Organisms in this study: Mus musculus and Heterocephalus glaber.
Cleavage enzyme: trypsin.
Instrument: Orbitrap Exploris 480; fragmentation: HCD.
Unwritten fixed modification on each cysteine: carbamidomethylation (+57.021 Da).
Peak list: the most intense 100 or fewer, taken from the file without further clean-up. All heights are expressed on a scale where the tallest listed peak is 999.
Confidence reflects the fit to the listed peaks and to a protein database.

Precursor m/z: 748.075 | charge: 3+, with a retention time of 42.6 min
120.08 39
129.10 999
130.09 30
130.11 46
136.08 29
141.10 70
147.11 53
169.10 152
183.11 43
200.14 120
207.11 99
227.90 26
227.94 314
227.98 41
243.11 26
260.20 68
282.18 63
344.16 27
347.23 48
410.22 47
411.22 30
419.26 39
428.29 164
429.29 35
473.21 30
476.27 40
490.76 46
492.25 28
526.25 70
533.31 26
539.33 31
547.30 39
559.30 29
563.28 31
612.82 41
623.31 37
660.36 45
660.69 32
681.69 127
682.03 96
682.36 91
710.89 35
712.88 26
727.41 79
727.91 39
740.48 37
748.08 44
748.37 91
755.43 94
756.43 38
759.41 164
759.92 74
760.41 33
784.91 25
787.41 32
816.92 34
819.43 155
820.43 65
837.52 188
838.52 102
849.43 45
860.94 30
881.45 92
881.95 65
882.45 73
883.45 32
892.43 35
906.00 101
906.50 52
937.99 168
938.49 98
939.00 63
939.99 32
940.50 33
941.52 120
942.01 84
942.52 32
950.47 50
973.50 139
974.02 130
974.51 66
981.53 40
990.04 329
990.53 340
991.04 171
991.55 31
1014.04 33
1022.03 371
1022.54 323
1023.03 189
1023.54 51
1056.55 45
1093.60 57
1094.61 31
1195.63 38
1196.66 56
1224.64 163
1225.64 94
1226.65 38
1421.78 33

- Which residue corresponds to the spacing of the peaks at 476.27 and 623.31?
  A residue mass of 147.04, that of methionine (M) with oxidation, matches the observed gap of 147.04.

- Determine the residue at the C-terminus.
  Lysine (K)

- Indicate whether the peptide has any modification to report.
  Yes. On the peptide: oxidation on M16.

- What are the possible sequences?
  {"AKPALEDLRQGLMPVM(+15.99)ESLK": 0.90}

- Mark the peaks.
  - 129.10: y1-H2O
- 1022.03: y18²⁺
- 990.53: y18-CH4SO²⁺ M+1
- 990.04: y18-CH4SO²⁺
- 1022.54: y18²⁺ M+1
- 991.04: y18-CH4SO²⁺ M+2
- 937.99: y16²⁺
- 759.41: y13²⁺
- 819.43: y7
- 973.50: y17²⁺
- 681.69: y18³⁺
- 200.14: b2
- 906.00: y16-CH4SO²⁺
- 938.49: y16²⁺ M+1
- 682.03: y18³⁺ M+1
- 755.43: y7-CH4SO
- 881.45: y15²⁺
- 682.36: y18³⁺ M+2
- 727.41: y13-CH4SO²⁺
- 759.92: y13²⁺ M+1
- 882.45: y15²⁺ M+2
- 526.25: internal-PALED
- 260.20: y2
- 820.43: y7 M+1
- 881.95: y15²⁺ M+1
- 282.18: internal-PAL
- 939.00: y16²⁺ M+2
- 147.11: y1
- 906.50: y16-CH4SO²⁺ M+1
- 950.47: y8
- 347.23: y3
- 410.22: y7²⁺
- 130.11: y1-H2O M+1
- 183.11: b2-NH3
- 476.27: y4
- 727.91: y13-CH4SO²⁺ M+1
- 756.43: y7-CH4SO M+1
- 623.31: y5
- 816.92: y14²⁺
- 130.09: y1-NH3
- 411.22: internal-PALE
- 473.21: internal-PVM(+15.99)E